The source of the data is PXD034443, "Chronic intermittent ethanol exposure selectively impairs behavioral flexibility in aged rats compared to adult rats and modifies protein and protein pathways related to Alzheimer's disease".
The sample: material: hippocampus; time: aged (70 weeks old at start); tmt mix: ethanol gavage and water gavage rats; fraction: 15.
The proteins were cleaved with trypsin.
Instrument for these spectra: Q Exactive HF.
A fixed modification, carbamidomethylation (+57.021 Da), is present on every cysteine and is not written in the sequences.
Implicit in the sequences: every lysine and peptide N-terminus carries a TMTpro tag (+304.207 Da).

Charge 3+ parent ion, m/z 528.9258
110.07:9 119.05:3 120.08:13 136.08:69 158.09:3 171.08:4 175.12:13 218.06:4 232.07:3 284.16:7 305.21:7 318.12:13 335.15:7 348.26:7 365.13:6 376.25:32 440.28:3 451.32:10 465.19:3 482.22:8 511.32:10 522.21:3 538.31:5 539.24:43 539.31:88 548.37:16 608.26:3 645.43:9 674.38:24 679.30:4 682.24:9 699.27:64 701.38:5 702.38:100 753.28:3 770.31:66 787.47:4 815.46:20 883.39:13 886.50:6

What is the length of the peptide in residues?
The peptide is 10 residues long.

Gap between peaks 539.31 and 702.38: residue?
The two peaks differ by 163.07; this matches tyrosine (Y), residue mass 163.06.

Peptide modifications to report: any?
No.

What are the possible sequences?
#1 AYYLACGFCR: 99%

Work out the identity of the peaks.
  175.12 y(1)
  335.15 y(2)
  482.22 y(3)
  539.24 y(4)
  699.27 y(5)
  770.31 y(6)
  883.39 y(7)
  376.25 b(1)
  539.31 b(2)
  702.38 b(3)
  815.46 b(4)
  886.50 b(5)
  158.09 y(1)-NH3
  318.12 y(2)-NH3
  465.19 y(3)-NH3
  522.21 y(4)-NH3
  682.24 y(5)-NH3
  753.28 y(6)-NH3
  348.26 a(1)
  511.32 a(2)
  674.38 a(3)
  787.47 a(4)
  218.06 internal-CG
  232.07 internal-AC
  365.13 internal-CGF
  120.08 imm F
  136.08 imm Y
  305.21 cleaved tag

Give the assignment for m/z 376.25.
The peak at m/z 376.25 is b(1): the first residue (A), charge 1+.

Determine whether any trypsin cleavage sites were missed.
Zero missed sites.

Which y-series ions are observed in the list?
y1, y2, y3, y4, y5, y6 and y7.

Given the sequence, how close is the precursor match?
The theoretical m/z is 528.9256, which gives an error of +0.4 ppm.